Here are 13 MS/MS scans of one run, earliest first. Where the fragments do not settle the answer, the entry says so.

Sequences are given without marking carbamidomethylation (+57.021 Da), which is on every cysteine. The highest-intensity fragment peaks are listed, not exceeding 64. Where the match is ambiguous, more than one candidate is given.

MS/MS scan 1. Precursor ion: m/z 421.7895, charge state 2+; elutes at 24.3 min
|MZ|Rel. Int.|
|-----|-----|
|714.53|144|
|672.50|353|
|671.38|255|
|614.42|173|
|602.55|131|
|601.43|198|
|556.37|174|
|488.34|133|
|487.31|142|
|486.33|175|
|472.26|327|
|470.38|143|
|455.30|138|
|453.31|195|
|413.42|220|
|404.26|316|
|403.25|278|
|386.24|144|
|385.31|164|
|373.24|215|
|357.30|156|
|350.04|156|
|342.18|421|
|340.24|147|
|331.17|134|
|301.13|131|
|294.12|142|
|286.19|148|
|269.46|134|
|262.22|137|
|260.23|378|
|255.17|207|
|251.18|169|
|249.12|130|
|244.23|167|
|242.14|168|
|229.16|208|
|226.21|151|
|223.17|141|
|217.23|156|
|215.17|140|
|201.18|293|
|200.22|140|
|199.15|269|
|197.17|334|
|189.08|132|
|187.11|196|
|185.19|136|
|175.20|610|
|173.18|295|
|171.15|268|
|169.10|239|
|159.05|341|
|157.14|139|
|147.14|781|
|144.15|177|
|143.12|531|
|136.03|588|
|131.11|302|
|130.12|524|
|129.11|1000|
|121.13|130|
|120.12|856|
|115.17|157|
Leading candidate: KLDLIIK
ID confidence: probable, 90%
Competing matches: LKDIILK, unlikely, 5%
Another sequence also explains some of the peaks.
Calculated monoisotopic mass: 841.5637 Da
Error: +0.9 ppm
Neutral mass: 841.564 Da
Peak assignments for the leading candidate: 129.11 = y1-H2O+, 147.14 = y1+, 260.23 = y2+, 373.24 = y3+, 601.43 = y5+, 453.31 = b4-NH3+, 486.33 = y4+, 242.14 = b2+, 357.30 = b3+, 340.24 = b3-NH3+, 714.53 = y6+, 470.38 = b4+

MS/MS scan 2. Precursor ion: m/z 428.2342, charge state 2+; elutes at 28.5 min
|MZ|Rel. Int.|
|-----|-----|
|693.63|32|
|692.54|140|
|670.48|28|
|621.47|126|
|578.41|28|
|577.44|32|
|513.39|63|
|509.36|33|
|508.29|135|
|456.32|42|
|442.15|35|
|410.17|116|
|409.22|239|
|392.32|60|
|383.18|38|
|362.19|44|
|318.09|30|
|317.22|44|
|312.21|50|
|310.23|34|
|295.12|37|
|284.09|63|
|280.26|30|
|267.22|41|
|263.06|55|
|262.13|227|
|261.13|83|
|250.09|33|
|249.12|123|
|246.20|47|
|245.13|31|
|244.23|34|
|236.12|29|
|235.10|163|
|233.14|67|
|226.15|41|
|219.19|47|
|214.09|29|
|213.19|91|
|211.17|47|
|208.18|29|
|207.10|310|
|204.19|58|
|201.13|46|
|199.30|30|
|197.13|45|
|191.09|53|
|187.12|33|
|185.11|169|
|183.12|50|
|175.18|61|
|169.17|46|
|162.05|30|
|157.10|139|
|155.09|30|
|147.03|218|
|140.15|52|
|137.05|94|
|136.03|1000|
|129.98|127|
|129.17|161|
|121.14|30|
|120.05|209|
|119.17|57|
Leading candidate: YAIVFDK
ID confidence: confident, 99%
Competing matches: none
Calculated monoisotopic mass: 854.4538 Da
Error: +0.0 ppm
Neutral mass: 854.454 Da
Peak assignments: 207.10 = a2+, 409.22 = y3+, 262.13 = y2+, 147.03 = y1+, 120.05 = imm F, 235.10 = b2+, 129.17 = y1-H2O+, 692.54 = y6+, 508.29 = y4+, 621.47 = y5+, 509.36 = y4+ isotope, 693.63 = y6+ isotope

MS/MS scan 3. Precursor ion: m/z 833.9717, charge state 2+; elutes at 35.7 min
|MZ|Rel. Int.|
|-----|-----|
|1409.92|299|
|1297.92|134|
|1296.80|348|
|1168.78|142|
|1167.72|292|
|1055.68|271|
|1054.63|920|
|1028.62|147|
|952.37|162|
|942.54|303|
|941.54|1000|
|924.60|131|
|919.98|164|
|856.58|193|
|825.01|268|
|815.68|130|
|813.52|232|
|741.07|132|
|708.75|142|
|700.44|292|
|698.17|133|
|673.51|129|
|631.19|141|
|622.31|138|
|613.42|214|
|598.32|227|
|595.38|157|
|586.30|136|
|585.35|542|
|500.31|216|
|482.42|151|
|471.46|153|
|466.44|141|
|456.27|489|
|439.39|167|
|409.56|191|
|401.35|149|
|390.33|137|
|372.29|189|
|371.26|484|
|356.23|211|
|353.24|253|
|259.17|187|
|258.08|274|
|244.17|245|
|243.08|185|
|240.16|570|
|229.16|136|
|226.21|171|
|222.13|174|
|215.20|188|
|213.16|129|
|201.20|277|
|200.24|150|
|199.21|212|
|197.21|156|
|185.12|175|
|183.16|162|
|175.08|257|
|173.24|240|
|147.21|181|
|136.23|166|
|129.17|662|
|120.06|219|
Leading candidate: EKIEIIQIDEPALR
ID confidence: confident, 99%
Competing matches: none
Calculated monoisotopic mass: 1665.9301 Da
Error: -0.8 ppm
Neutral mass: 1665.929 Da
Peak assignments: 941.54 = y8+, 1054.63 = y9+, 240.16 = b2-H2O+, 585.35 = y5+, 456.27 = y4+, 371.26 = b3+, 1296.80 = y11+, 942.54 = y8+ isotope, 1409.92 = y12+, 1167.72 = y10+, 700.44 = y6+, 258.08 = b2+, 1055.68 = y9+ isotope, 825.01 = parent-H2O++, 175.08 = y1+, 353.24 = b3-H2O+, 813.52 = y7+, 500.31 = b4+, 613.42 = b5+, 439.39 = y4-NH3+, 595.38 = b5-H2O+, 471.46 = y8++, 1168.78 = y10+ isotope, 586.30 = y5+ isotope, 1297.92 = y11+ isotope

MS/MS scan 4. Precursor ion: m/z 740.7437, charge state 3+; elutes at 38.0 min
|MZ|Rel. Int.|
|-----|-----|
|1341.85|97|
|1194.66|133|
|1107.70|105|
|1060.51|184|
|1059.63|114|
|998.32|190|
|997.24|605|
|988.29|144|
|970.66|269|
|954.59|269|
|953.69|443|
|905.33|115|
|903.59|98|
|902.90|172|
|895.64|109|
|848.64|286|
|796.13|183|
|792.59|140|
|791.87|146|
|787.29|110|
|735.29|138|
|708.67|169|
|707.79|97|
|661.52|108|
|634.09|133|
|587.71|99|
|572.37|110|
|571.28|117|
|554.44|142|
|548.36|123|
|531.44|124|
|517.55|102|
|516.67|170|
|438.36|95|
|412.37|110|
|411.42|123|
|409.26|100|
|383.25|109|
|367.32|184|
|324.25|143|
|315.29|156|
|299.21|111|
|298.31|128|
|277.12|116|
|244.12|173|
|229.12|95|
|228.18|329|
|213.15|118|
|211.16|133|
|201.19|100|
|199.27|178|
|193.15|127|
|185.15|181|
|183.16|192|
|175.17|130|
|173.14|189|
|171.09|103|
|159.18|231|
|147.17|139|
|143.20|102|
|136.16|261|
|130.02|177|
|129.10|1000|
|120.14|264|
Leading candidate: VKSPIIIQFSHGGASFIAGYK
ID confidence: confident, 99%
Competing matches: none
Calculated monoisotopic mass: 2219.2103 Da
Error: -0.5 ppm
Neutral mass: 2219.209 Da
Peak assignments: 129.10 = y1-H2O+, 997.24 = y19++, 953.69 = y18++, 228.18 = b2+, 848.64 = y16++, 970.66 = y10+, 120.14 = imm F, 136.16 = imm Y, 367.32 = y3+, 315.29 = b3+, 791.87 = y15++, 554.44 = y11++, 147.17 = y1+, 1194.66 = y12+, 298.31 = b3-NH3+, 905.33 = y17++, 895.64 = y9-H2O+, 1107.70 = y11+, 1341.85 = y13+, 438.36 = y4+

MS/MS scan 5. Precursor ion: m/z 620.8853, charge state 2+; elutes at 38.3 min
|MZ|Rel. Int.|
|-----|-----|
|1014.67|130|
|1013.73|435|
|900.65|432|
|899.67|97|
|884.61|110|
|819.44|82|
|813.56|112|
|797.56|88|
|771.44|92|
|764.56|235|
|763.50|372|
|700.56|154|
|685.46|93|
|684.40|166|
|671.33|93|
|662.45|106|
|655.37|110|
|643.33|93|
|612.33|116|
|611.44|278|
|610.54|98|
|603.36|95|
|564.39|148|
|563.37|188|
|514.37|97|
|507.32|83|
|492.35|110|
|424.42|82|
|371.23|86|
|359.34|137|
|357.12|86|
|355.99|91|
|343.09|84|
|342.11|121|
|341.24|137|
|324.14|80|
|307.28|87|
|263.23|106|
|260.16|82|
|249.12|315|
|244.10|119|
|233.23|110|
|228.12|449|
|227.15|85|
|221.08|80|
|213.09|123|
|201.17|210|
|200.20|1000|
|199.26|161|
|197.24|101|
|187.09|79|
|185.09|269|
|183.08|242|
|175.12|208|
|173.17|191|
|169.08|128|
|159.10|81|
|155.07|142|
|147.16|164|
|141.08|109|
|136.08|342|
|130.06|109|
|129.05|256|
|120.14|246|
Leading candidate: NILSLNQVIVK
ID confidence: confident, 99%
Competing matches: none
Calculated monoisotopic mass: 1239.7551 Da
Error: +0.8 ppm
Neutral mass: 1239.756 Da
Peak assignments: 200.20 = a2+, 228.12 = b2+, 1013.73 = y9+, 900.65 = y8+, 147.16 = y1+, 700.56 = y6+, 341.24 = b3+, 359.34 = y3+, 1014.67 = y9+ isotope, 813.56 = y7+, 655.37 = b6+, 324.14 = b3-NH3+

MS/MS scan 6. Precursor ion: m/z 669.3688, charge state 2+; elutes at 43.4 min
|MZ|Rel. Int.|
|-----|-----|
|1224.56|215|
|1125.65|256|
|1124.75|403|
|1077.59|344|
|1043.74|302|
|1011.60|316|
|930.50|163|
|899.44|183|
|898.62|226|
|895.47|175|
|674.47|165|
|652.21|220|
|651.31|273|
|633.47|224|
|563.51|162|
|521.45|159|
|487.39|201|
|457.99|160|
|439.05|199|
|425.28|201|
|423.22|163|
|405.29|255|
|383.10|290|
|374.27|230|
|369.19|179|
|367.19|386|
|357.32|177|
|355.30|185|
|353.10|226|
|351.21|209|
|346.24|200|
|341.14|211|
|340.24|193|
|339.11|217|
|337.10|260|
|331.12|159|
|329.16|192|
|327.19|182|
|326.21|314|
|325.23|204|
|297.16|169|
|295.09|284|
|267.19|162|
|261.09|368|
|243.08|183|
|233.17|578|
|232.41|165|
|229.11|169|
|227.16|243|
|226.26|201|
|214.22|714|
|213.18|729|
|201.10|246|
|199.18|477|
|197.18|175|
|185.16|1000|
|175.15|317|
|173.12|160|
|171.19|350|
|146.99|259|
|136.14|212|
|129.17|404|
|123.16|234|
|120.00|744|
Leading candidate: FM[+15.9949]AQMILLLNK
ID confidence: likely, 75%
Competing matches: FMAQM[+15.9949]ILLLNK, unlikely, 10%
Too few site-determining ions to place the modification firmly.
Neutral mass: 1336.723 Da
Peak assignments for the leading candidate: 129.17 = y1-H2O+, 261.09 = y2+, 1077.59 = b9+, 1043.74 = y9+, 295.09 = b2+, 146.99 = y1+, 374.27 = y3+, 487.39 = y4+, 243.08 = y2-H2O+, 357.32 = y6++ or y3-NH3+, 267.19 = a2+

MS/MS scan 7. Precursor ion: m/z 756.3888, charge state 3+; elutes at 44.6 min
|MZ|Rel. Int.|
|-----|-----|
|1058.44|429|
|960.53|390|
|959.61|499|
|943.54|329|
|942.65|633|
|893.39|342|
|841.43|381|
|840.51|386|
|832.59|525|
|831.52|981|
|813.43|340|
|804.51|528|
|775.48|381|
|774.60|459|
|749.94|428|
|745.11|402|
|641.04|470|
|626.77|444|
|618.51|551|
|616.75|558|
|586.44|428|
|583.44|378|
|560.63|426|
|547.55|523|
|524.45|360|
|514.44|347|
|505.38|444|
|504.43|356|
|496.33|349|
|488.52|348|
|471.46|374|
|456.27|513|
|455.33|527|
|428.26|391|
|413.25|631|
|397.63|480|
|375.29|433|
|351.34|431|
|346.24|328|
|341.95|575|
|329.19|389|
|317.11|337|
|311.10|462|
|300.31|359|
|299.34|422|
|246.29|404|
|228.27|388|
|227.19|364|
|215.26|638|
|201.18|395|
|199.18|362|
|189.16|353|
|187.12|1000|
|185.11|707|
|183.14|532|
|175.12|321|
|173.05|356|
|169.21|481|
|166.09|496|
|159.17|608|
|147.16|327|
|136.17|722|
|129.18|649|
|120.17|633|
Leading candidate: DVNPDEAVAVGAAVQGGVLSGDVK
ID confidence: probable, 90%
Competing matches: none
Calculated monoisotopic mass: 2266.1441 Da
Error: +0.2 ppm
Neutral mass: 2266.145 Da
Peak assignments: 187.12 = a2+, 831.52 = y9+, 215.26 = b2+, 618.51 = y6+, 832.59 = y9+ isotope, 959.61 = y10+, 774.60 = y8+, 505.38 = y5+, 246.29 = y2+, 960.53 = y10+ isotope, 329.19 = b3+, 840.51 = b8+, 147.16 = y1+

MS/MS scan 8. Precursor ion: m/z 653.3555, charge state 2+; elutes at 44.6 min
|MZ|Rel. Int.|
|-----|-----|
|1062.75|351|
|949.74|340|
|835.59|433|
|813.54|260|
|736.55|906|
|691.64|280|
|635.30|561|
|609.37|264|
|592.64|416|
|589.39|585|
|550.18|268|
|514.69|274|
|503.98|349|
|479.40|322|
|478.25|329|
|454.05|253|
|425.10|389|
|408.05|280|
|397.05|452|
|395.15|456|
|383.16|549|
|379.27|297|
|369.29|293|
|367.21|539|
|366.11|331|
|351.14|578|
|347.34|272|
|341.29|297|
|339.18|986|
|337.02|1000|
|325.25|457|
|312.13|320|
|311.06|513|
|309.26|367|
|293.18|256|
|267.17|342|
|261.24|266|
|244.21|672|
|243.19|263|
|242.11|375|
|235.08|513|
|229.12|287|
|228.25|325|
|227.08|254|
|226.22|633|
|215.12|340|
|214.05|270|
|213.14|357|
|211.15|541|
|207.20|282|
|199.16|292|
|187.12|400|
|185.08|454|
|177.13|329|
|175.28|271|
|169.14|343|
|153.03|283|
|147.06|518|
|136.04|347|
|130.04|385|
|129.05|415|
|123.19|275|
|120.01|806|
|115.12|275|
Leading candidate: ENLNVFLESIK
ID confidence: confident, 99%
Competing matches: none
Calculated monoisotopic mass: 1304.6976 Da
Error: -0.9 ppm
Neutral mass: 1304.696 Da
Peak assignments: 736.55 = y6+, 120.01 = imm F, 244.21 = b2+, 589.39 = y5+, 147.06 = y1+, 835.59 = y7+, 1062.75 = y9+, 949.74 = y8+, 347.34 = y3+, 813.54 = b7-NH3+

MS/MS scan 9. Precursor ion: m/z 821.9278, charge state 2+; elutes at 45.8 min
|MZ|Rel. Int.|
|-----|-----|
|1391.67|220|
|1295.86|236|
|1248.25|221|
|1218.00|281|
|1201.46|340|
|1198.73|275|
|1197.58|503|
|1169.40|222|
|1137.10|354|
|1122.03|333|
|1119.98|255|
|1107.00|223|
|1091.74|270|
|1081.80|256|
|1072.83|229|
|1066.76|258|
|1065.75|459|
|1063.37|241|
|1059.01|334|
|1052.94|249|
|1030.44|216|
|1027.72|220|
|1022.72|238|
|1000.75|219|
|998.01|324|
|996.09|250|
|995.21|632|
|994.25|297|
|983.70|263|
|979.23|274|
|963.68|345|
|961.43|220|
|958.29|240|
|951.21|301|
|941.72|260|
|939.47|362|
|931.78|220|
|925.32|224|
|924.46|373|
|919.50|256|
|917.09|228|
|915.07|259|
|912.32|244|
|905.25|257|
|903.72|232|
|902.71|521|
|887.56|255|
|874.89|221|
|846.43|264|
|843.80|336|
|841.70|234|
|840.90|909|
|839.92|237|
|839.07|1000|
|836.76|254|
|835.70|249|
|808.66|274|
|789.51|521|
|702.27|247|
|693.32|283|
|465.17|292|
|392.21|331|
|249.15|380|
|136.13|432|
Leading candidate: IYDWYISQNLLSK
ID confidence: probable, 90%
Competing matches: none
Calculated monoisotopic mass: 1641.8403 Da
Error: +0.5 ppm
Neutral mass: 1641.841 Da
Peak assignments: 902.71 = y8+, 789.51 = y7+, 1065.75 = y9+, 136.13 = imm Y, 249.15 = a2+, 392.21 = b3+, 941.72 = b7+, 1066.76 = y9+ isotope, 702.27 = y6+, 903.72 = y8+ isotope, 1391.67 = b11-H2O+

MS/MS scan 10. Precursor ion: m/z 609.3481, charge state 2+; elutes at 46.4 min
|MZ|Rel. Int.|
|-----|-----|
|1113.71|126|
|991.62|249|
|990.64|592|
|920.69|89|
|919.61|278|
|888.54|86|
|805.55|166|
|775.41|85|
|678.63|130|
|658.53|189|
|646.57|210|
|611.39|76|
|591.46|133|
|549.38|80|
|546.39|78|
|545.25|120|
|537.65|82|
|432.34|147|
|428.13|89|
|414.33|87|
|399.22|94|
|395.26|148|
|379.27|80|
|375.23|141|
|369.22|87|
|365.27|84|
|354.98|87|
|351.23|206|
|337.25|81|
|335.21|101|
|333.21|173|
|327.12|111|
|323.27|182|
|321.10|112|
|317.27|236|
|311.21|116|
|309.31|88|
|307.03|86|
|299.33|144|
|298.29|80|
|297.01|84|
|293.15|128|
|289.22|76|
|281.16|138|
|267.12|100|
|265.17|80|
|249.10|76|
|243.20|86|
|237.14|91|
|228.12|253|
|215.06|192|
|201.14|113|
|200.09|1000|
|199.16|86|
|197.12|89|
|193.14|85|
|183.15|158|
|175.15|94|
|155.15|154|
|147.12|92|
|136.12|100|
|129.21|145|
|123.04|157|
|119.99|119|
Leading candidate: NIANFLIDGIK
ID confidence: confident, 99%
Competing matches: none
Calculated monoisotopic mass: 1216.6816 Da
Error: +0.1 ppm
Neutral mass: 1216.682 Da
Peak assignments: 200.09 = a2+, 990.64 = y9+, 919.61 = y8+, 228.12 = b2+, 991.62 = y9+ isotope, 317.27 = y3+, 658.53 = y6+, 805.55 = y7+, 395.26 = b4-H2O+, 432.34 = y4+, 129.21 = y1-H2O+, 299.33 = b3+ or y3-H2O+, 281.16 = b3-H2O+, 545.25 = y5+, 147.12 = y1+, 920.69 = y8+ isotope, 414.33 = y4-H2O+, 243.20 = y2-NH3+

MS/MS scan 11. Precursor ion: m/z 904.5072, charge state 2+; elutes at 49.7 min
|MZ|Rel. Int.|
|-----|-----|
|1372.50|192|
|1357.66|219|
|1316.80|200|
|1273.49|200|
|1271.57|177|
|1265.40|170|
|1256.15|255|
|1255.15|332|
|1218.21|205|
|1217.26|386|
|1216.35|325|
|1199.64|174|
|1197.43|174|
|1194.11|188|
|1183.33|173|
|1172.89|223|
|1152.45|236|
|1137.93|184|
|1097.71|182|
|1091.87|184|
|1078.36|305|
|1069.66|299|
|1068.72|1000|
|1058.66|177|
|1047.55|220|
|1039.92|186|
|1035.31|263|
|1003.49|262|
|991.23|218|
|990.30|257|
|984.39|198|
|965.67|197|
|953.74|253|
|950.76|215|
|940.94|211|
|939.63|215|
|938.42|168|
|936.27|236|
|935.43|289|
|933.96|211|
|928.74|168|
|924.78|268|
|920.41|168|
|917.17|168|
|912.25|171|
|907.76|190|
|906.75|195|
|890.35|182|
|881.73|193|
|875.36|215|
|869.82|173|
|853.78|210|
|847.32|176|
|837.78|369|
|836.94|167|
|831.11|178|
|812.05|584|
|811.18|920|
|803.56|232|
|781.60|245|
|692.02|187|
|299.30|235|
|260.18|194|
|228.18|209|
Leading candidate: IGGVANDLPQGWNILLK
ID confidence: probable, 90%
Competing matches: none
Calculated monoisotopic mass: 1806.9992 Da
Error: +0.3 ppm
Neutral mass: 1807.000 Da
Peak assignments: 1068.72 = y9+, 1069.66 = y9+ isotope, 299.30 = a4+, 228.18 = b3+, 965.67 = b10+, 260.18 = y2+

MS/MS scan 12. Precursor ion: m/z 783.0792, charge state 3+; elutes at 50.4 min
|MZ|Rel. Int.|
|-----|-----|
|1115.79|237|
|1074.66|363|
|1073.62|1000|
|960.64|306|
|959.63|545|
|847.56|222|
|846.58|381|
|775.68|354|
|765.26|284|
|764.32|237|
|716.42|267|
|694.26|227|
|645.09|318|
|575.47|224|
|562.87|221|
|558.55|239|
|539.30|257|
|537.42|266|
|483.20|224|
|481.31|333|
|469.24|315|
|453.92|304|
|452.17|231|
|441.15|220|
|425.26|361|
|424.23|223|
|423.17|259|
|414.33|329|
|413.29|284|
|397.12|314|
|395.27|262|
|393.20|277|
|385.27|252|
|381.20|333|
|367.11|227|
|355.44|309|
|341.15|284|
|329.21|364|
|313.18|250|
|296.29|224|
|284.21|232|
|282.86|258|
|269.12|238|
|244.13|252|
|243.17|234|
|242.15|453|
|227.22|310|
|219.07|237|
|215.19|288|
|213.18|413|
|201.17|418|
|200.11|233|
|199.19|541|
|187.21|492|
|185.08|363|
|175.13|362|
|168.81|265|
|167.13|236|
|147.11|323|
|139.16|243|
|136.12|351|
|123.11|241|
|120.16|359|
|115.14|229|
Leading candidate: TINIPDTVGYTVPNELSCIIK
ID confidence: probable, 90%
Competing matches: none
Calculated monoisotopic mass: 2346.2141 Da
Error: +0.7 ppm
Neutral mass: 2346.216 Da
Peak assignments: 1073.62 = y9+, 187.21 = a2+, 242.15 = y2-H2O+, 329.21 = b3+, 136.12 = imm Y, 147.11 = y1+, 215.19 = b2+, 716.42 = y6-NH3+, 537.42 = y9++, 539.30 = b5+

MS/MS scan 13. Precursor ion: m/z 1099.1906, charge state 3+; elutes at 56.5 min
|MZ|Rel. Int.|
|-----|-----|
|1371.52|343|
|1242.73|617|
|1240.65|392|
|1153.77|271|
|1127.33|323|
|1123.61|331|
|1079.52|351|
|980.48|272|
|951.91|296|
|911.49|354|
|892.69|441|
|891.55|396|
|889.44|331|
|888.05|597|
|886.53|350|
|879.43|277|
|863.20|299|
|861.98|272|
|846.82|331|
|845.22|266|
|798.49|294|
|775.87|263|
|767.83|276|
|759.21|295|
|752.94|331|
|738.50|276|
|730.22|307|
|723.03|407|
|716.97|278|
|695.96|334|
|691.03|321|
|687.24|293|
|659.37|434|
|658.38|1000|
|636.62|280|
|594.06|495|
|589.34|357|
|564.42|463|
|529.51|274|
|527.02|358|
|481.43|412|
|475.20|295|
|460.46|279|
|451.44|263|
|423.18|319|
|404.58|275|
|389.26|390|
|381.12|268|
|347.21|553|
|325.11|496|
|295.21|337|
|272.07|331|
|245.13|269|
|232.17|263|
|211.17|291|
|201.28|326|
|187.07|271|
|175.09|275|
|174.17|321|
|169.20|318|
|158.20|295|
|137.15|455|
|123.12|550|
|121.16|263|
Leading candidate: EGNNLYCEVPINFTM[+15.9949]AALGGEIEVPTLDGR
ID confidence: probable, 90%
Competing matches: none
Calculated monoisotopic mass: 3294.5537 Da
Error: -1.1 ppm
Neutral mass: 3294.550 Da
Peak assignments: 658.38 = y6+, 1242.73 = y12+, 347.21 = y3+, 659.37 = y6+ isotope, 1079.52 = b9+, 886.53 = y8+, 174.17 = y3++, 158.20 = y1-NH3+, 460.46 = y4+, 980.48 = b8+, 187.07 = b2+, 232.17 = y2+, 775.87 = b13++

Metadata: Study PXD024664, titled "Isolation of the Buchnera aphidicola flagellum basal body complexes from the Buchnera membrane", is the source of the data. Taxonomy: Buchnera aphidicola str. APS (Acyrthosiphon pisum). Tests a procedure to isolate flagellum basal body complexes from the membrane of the aphid endosymbiont Buchnera aphidicola. Samples were taken at five successive purification steps (lysate, pH 10, first spin, third spin, final pellet) and analysed by proteomics to follow the enrichment of flagellum-related proteins. Conditions of this sample: strain: APS (symbiont of Acyrthosiphon pisum); material: Buchnera cells isolated from pea aphids; host: Acyrthosiphon pisum line LSR1, 4th instar. Digestion protease: trypsin. The measurements were made on Orbitrap Fusion. Fragment masses are of low resolution, good to about 0.5 m/z.